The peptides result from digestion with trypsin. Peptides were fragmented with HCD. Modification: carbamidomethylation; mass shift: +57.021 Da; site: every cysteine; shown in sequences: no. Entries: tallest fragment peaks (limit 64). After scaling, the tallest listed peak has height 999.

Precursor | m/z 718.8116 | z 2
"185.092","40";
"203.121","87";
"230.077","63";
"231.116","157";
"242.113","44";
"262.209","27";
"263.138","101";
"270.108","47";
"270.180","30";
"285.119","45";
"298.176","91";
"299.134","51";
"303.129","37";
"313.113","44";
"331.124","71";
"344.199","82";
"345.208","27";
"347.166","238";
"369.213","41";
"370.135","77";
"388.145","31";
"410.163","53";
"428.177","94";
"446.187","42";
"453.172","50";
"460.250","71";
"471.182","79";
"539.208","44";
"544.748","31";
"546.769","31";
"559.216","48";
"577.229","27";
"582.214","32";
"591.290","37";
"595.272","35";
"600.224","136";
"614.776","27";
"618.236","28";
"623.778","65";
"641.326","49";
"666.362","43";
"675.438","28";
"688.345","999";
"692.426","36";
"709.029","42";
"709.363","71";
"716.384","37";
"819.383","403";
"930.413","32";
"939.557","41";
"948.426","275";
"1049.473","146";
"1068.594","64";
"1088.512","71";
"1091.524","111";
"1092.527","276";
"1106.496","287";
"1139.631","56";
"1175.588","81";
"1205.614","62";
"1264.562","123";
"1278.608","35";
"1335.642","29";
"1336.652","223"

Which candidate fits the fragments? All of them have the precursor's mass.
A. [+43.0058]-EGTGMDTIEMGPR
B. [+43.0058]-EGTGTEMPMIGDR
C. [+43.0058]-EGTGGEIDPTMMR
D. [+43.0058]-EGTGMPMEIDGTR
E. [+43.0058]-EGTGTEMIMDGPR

[+43.0058]-EGTGTEMPMIGDR, labeled B. The number of matched b and y ions is 6 for A, 13 for B, 6 for C, 6 for D and 10 for E.

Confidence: 0.99
Matched peaks:
| m/z | ion |
|---|---|
| 347.166 | y3 |
| 460.250 | y4 |
| 591.290 | y5 |
| 688.345 | y6 |
| 819.383 | y7 |
| 948.426 | y8 |
| 1049.473 | y9 |
| 1106.496 | y10 |
| 1264.562 | y12 |
| 230.077 | b2 |
| 331.124 | b3 |
| 388.145 | b4 |
| 618.236 | b6 |
| 930.413 | y8-H2O |
| 544.748 | y10-H2O++ |
| 595.272 | y11-H2O++ |
| 623.778 | y12-H2O++ |
| 313.113 | b3-H2O |
| 370.135 | b4-H2O |
| 471.182 | b5-H2O |
| 600.224 | b6-H2O |
| 303.129 | a3 |